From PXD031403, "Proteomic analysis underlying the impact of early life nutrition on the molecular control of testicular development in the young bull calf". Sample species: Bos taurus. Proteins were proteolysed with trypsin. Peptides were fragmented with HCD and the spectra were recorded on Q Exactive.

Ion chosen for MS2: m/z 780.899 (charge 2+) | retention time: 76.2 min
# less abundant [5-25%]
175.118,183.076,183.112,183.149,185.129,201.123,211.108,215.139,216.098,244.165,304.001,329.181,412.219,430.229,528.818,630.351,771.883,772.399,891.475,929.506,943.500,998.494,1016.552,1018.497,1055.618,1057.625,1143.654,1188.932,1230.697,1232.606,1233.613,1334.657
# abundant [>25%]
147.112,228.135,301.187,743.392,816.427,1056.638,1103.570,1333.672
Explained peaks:
  147.11 y1 +K
  301.19 y3 +PG
  430.23 y4 +E
  630.35 y6 +SL
  816.43 y7 +W
  929.51 y8 +L
  1016.55 y9 +S
  1103.57 y10 +S
  1232.61 y11 +E
  1333.67 y12 +T
  228.14 b2 +IN
  329.18 b3 +T
  1018.50 b9
  412.22 y4-H2O
  211.11 b2-NH3
  771.88 p-H2O²⁺
  772.40 p-NH3²⁺
  183.11 int SL-H2O
  201.12 int SL
  216.10 int NT
  1233.61 y11 13C
Ranked matches: {"INTESSLWSLEPGK": "firm"}
PTMs: none
Cleavages seen: 11 of 13